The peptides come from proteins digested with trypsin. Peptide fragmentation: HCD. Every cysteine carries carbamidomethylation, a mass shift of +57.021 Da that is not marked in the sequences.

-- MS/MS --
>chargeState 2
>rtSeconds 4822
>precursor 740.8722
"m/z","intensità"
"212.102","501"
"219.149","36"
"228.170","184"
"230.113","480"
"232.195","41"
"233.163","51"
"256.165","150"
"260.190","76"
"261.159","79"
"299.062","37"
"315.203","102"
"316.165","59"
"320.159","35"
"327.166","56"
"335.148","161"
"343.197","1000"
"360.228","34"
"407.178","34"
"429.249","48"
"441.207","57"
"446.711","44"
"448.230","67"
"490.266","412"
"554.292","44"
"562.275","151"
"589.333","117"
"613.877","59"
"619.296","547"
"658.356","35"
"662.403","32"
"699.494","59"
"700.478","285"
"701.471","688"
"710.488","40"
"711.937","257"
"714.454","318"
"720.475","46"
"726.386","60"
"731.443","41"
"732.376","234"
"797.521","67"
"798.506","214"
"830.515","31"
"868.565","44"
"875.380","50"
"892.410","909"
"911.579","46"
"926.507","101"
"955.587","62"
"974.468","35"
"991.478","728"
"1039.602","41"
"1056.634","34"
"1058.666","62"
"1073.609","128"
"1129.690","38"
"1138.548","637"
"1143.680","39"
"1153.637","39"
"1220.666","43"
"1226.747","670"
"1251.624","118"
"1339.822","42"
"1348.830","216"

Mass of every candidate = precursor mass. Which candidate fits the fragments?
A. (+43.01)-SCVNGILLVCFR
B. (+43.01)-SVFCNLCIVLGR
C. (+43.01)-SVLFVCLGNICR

The answer is (+43.01)-SVLFVCLGNICR, option C. b and y ions matched in the spectrum: 0 for A, 2 for B and 14 for C.

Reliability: firm, 99%
Labelled peaks: {"b2-H2O": 212.102, "b2": 230.113, "internal LF-CO": 233.163, "internal LF": 261.159, "a3": 315.203, "y2": 335.148, "b3": 343.197, "internal VLF": 360.228, "y7 2+": 446.711, "y3": 448.230, "b4": 490.266, "y4": 562.275, "b5": 589.333, "y5": 619.296, "y6": 732.376, "y7-NH3": 875.380, "y7": 892.410, "y8": 991.478, "y9": 1138.548, "y10": 1251.624}